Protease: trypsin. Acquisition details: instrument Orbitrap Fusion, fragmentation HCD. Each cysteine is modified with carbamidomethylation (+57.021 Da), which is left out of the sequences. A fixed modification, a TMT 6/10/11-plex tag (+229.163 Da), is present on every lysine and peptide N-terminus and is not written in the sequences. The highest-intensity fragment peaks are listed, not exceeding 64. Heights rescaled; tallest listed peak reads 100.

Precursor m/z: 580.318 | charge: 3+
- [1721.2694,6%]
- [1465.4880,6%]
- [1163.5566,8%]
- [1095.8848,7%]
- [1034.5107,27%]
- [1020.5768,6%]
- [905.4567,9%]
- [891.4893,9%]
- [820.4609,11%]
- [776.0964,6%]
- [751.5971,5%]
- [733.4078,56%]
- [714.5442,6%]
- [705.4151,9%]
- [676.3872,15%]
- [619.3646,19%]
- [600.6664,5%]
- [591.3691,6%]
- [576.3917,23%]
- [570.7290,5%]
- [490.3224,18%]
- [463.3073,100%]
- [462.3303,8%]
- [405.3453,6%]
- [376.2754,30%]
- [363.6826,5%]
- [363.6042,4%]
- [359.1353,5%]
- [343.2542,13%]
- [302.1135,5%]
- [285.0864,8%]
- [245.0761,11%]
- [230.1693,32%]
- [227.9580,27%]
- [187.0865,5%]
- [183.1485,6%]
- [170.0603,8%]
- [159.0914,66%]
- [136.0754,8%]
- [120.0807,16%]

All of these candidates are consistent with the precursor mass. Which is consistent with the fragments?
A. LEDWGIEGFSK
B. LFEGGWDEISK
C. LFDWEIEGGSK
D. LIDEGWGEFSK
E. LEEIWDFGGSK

Candidate B, LFEGGWDEISK. Matching the b and y ions to the spectrum gives 3 for A, 11 for B, 4 for C, 3 for D and 3 for E.

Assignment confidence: confident
Fragment matches: 376.28: y_1, 463.31: y_2, 576.39: y_3, 820.46: y_5, 343.25: b_1, 490.32: b_2, 619.36: b_3, 676.39: b_4, 733.41: b_5, 1034.51: b_7, 1163.56: b_8, 462.33: a_2, 591.37: a_3, 705.42: a_5, 245.08: internal DE, 302.11: internal WD, 359.14: internal GWD, 120.08: immonium F, 159.09: immonium W, 230.17: intact tag